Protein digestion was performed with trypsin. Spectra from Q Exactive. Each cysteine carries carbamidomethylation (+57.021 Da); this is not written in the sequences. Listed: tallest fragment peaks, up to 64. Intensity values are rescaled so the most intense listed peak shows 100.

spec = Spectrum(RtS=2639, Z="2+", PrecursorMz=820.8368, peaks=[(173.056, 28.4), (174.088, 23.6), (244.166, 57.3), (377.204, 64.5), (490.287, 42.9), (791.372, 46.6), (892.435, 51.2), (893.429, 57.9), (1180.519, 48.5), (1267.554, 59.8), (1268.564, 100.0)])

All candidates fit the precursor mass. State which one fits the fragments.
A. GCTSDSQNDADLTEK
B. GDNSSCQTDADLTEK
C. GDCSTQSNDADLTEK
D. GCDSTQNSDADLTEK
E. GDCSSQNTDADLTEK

GDNSSCQTDADLTEK, choice B. Matched ions (b and y): 3 for A, 7 for B, 4 for C, 3 for D and 5 for E.

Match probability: 0.99
Fragment annotation: y3 (377.204); y4 (490.287); y7 (791.372); y8 (892.435); y10 (1180.519); y11 (1267.554); b2 (173.056)